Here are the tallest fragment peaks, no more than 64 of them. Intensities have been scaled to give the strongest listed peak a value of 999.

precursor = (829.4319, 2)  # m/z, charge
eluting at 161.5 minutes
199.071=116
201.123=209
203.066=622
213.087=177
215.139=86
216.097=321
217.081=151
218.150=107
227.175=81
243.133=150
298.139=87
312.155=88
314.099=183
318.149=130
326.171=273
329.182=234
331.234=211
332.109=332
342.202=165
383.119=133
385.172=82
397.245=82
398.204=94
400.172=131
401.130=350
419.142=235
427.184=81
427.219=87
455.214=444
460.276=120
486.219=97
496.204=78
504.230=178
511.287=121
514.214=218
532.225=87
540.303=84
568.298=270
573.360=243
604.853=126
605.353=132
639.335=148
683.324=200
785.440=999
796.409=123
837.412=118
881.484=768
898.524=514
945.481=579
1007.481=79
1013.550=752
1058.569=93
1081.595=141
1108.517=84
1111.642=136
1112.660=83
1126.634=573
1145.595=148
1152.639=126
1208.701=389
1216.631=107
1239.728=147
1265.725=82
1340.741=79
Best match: SDESLLDLPDLELAK, 0.99
Monoisotopic mass: 1656.8458 Da | Precursor error: +2.1 ppm | Share of listed intensity explained: 60% | Cleavages seen: 11 of 14 | Taxon: Chlorobaculum tepidum | Order taken from the database: S1-D2, P9-D10, A14-K15
Assigned peaks: 199.071 internal ES-H2O | 201.123 y2-NH3 | 203.066 b2 | 213.087 internal PD | 215.139 internal LE-CO | 217.081 internal ES | 218.150 y2 | 227.175 internal LL | 243.133 internal LE | 314.099 b3-H2O | 326.171 internal DLP | 331.234 y3 | 332.109 b3 | 342.202 internal LLD | 401.130 b4-H2O | 419.142 b4 | 455.214 internal PDLE | 460.276 y4 | 504.230 a5 | 514.214 b5-H2O | 532.225 b5 | 568.298 internal PDLEL | 573.360 y5 | 639.335 internal PDLELA | 785.440 y7 | 898.524 y8 | 1013.550 y9 | 1126.634 y10 | 1239.728 y11
Probably mixed in: TNILASIPVGEAM(+15.99)LGR (2+, m/z 829.45): 216.097 b2 | 329.182 b3 | 945.481 y9 | 1058.569 y10 | 1145.595 y11 | 1216.631 y12

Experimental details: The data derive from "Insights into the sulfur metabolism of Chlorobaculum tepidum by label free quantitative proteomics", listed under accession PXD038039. Sample species: Chlorobaculum tepidum TLS. Recorded for this sample: material: whole cell lysate; time: 20 hours post incubation. The peptides result from digestion with trypsin. The peptide ions were fragmented by HCD.